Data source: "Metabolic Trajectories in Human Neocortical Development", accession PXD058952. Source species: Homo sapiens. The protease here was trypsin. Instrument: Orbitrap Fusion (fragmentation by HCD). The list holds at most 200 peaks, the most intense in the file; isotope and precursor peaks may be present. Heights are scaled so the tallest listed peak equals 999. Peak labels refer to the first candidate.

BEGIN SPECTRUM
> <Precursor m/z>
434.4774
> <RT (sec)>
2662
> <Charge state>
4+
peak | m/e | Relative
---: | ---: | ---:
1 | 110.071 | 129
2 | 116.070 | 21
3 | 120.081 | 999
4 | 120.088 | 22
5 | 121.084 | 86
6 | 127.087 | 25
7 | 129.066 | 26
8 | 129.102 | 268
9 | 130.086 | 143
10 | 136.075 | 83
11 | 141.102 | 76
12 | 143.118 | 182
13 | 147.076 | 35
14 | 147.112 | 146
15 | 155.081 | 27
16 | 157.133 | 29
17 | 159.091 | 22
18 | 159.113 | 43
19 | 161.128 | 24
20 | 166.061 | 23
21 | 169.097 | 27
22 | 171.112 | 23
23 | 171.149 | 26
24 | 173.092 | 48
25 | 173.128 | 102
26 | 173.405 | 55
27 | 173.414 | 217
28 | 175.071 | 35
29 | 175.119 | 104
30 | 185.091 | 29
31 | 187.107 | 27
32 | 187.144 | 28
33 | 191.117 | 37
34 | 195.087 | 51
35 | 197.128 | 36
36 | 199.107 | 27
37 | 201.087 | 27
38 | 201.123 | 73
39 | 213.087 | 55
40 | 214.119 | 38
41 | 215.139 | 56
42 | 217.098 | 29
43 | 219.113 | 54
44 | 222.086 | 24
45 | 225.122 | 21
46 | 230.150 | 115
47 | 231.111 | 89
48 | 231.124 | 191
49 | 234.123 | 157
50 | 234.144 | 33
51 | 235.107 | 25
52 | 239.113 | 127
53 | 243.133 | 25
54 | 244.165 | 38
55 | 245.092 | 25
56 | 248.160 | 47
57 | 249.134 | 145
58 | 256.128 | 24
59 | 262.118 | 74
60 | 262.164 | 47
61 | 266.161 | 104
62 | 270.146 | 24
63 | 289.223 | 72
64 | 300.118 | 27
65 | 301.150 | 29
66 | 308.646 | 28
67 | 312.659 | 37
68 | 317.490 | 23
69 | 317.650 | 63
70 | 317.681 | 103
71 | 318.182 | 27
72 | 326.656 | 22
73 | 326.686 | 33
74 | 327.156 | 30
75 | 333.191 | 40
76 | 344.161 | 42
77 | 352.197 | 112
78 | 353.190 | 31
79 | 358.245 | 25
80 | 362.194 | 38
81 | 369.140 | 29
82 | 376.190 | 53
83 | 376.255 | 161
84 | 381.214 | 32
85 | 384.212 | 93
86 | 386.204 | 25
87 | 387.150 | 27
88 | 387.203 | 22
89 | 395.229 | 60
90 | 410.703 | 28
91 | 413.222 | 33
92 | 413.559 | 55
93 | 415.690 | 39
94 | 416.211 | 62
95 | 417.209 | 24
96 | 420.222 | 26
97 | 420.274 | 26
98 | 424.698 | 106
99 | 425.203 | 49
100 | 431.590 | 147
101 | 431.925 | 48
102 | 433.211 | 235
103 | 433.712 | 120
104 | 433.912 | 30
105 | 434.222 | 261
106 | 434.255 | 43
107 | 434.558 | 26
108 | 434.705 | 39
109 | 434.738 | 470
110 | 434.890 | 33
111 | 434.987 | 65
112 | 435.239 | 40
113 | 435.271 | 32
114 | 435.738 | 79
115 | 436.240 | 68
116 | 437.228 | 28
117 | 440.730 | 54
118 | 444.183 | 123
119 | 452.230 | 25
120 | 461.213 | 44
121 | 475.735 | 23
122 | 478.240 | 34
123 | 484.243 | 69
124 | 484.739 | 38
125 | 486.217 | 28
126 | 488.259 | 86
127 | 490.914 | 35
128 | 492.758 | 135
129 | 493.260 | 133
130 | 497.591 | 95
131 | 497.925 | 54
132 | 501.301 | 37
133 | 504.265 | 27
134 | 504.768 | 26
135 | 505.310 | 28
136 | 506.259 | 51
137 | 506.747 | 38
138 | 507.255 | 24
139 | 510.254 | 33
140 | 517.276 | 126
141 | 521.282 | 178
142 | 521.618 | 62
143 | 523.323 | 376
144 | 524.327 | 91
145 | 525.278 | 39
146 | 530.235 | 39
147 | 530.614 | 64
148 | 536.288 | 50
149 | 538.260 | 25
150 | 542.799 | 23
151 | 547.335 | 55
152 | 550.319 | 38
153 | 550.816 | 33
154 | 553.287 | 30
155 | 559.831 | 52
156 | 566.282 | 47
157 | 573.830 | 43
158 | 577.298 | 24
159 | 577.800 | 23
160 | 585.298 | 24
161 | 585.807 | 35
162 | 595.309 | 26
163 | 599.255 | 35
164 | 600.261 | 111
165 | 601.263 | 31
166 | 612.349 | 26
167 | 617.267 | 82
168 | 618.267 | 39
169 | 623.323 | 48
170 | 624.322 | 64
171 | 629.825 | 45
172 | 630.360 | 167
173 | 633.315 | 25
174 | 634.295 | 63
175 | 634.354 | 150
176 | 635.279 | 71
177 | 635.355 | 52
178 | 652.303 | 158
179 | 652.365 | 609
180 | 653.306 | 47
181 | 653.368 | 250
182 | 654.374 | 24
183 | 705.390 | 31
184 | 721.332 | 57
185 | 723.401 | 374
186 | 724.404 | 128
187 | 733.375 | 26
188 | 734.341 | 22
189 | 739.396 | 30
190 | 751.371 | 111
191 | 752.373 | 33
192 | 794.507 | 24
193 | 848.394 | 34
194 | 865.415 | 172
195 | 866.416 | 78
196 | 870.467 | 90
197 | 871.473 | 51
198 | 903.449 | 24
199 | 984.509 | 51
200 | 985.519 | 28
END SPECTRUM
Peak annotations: y1 +K 147.112, y2 +K(me) 289.223, y3 +S 376.255, y4 +F 523.323, y4(2+) 262.164, y5 +E 652.365, y5(2+) 326.686, y6 +A 723.401, y7 +F 870.467, y8 +N 984.509, y8(2+) 492.758, y10(2+) +SV 585.807, b2 +KH 266.161, b4 +PD 478.240, b6 +SS 652.303, b6(2+) 326.656, b7 +V 751.371, b7(2+) 376.190, b8 +N 865.415, b9(2+) +F 506.747, y1-18 129.102, y1-17 130.086, y3-18 358.245, y4-18 505.310, y5-18 634.354, y5-18(2+) 317.681, y6-18 705.390, y8-17(2+) 484.243, y10-17(2+) 577.298, b2-17 249.134, b4-17 461.213, b4-17(2+) 231.111, b6-18 634.295, b6-17 635.279, b6-18(2+) 317.650, b7-17 734.341, b8-17 848.394, b8-17(2+) 424.698, internal SS-28 147.076, internal SV-28 159.113, internal SV-18 169.097, internal AE-28 173.092, internal SS 175.071, internal PD-28 185.091, internal SV 187.107, internal FA-28 191.117, internal AE 201.087, internal PD 213.087, internal VN 214.119, internal FS-18 217.098, internal FA 219.113, internal SK(me) 230.150, internal NF-28 234.123, internal FS 235.107, internal NF 262.118, internal PDS 300.118, internal SVN 301.150, internal PDSS 387.150, internal PDSSV 486.217, internal EFSK(me) 506.259, internal PDSSVN 600.261, imm. H 110.071, imm. F 120.081, imm. F M+1 121.084, y5-18(2+) M+1 318.182, b8-17(2+) M+1 425.203, y8(2+) M+1 493.260, y4 M+1 524.327, y10-17(2+) M+1 577.800, internal PDSSVN M+1 601.263, y5-18 M+1 635.355, b6 M+1 653.306, y5 M+1 653.368, y5 M+2 654.374, y6 M+1 724.404, b7 M+1 752.373, b8 M+1 866.416, y7 M+1 871.473, y8 M+1 985.519
Candidate: KHPDSSVNFAEFSK(me)K (0.90)
Chemical formula: C78H119N21O24
Error: +3.9 ppm
Share of listed intensity explained: 52%
Cleavages seen: 12 of 14
Protein: High mobility group protein B2 (HMGB2, P26583)
Residues: 30-44
Precursor neutral mass: 1733.880 Da
Order taken from the database: K1-H2, P3-D4